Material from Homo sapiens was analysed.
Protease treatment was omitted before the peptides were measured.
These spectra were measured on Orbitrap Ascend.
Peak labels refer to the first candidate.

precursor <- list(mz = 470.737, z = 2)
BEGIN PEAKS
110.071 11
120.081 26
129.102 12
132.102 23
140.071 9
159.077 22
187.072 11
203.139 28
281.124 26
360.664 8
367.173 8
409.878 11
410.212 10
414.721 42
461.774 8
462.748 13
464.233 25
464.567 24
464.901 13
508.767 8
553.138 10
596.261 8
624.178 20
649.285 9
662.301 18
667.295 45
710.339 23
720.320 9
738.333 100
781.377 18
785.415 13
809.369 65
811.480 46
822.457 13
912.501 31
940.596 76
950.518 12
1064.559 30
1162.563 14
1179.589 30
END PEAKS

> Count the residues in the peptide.
Its length is 9 residues.

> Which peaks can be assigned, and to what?
110.07: imm. H; 120.08: imm. F; 132.10: y1; 203.14: y2; 360.66: b7-H2O++; 367.17: int(HSAA); 596.26: b5; 649.29: b6-H2O; 667.30: b6; 710.34: a7; 720.32: b7-H2O; 738.33: b7; 781.38: a8; 809.37: b8

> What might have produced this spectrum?
FSHHSAAAL
Certainty: 0.99

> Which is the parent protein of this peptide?
Hematopoietically-expressed homeobox protein HHEX (HHEX, Q03014), residues 79 to 87.

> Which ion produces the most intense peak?
The signal at m/z 738.333 is annotated b7: the first 7 residues (FSHHSAA), charge 1+.

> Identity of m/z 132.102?
m/z 132.102 is due to y1, that is, the last residue (L), charge 1+.

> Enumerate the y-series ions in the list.
y1 and y2.